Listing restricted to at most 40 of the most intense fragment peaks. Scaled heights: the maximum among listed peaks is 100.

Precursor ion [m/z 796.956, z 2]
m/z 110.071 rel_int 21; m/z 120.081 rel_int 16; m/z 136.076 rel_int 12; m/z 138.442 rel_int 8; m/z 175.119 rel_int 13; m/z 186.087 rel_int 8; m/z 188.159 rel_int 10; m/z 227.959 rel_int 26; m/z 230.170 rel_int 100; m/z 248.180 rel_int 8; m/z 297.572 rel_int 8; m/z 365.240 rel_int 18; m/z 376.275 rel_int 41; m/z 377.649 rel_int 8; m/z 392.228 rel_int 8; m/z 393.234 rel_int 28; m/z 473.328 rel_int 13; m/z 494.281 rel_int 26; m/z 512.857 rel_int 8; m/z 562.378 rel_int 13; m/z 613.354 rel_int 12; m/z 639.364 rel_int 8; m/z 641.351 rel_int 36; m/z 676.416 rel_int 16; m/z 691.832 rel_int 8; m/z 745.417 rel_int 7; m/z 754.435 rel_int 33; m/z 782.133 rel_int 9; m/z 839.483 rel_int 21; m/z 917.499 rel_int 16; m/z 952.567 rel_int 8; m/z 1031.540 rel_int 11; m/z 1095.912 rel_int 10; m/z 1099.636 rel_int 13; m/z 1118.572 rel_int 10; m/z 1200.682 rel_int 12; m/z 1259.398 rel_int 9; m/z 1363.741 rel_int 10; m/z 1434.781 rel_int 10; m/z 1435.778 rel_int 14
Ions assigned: immonium F 120.08, immonium Y 136.08, whole tag 230.17, a1 365.24, y1 376.28, b1 393.23, b2 494.28, y3 562.38, a3 613.35, b3 641.35, y4 676.42, b4 754.44, y5 839.48, b5 917.50, y6 952.57, b6 1031.54, y7 1099.64, b7 1118.57, y8 1200.68
Candidate: [TMT6plex]-YTFLYNSVK[TMT6plex]
Certainty: 0.99
PTMs: a TMT 6/10/11-plex tag on the N-terminus and a TMT 6/10/11-plex tag on K9; Elemental formula: C71[13C]8H119N13[15N]2O19; From protein: Chloride channel protein (ClC-b, Q7JZ25); Protein positions: 177-185; Measured neutral mass: 1591.897 Da

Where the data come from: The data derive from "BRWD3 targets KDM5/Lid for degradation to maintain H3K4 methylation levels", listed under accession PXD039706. The sample analysed here came from Drosophila melanogaster. Experimental condition: material: embryos; time: 18-24 h after egg laying; extract: anti-HA immunoprecipitation; mixed conditions: BRWD3-HA IP and Oregon-R control IP, 3 replicates each. Digestion of the proteins employed trypsin. Recorded with HCD fragmentation (instrument: Orbitrap Fusion).